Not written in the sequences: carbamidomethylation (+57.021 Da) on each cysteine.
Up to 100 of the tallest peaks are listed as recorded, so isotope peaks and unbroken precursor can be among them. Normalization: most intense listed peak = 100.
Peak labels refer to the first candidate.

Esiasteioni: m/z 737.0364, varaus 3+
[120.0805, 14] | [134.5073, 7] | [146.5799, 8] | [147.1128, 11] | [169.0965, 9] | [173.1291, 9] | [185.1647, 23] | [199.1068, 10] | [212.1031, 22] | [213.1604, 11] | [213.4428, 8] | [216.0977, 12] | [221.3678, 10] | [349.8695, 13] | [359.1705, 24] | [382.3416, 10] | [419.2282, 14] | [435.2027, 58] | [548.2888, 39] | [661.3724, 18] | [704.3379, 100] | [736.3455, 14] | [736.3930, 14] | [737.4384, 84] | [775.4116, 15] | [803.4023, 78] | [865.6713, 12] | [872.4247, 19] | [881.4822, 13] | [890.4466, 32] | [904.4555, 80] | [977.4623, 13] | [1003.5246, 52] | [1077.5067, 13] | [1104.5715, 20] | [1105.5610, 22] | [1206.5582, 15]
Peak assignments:
147.1128  y_1
435.2027  y_3
548.2888  y_4
661.3724  y_5
904.4555  y_7
1003.5246  y_8
1104.5715  y_9
704.3379  b_6
803.4023  b_7
890.4466  b_8
977.4623  b_9
1206.5582  b_11
872.4247  b_8-H2O
775.4116  a_7
216.0977  int SQ
120.0805  imm F
Proposed peptide: LRDN[Deamidated]GFVSSQTVDQLLCQK (confidence 0.90)
Modified residues: deamidation on N4 | Elemental formula: C93H153N27O33S | Error: +1.3 ppm | Backbone bonds with an ion: 11 of 18 | Protein match: Methionine--tRNA ligase, cytoplasmic (LOC113507470, A0A7E5X122) | Location: 368-386 | Residues whose order the peaks leave open: L1-F6, D13-Q14, C17-Q18

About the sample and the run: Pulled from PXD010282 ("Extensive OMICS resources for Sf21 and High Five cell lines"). The study covers Spodoptera frugiperda and Trichoplusia ni. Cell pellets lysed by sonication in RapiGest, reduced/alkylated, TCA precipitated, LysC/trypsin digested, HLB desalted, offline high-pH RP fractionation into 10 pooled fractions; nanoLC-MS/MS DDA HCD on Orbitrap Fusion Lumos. The protease here was trypsin. Peaks come from MaxQuant's processed lists, in which most multiply charged fragments are given as 1+.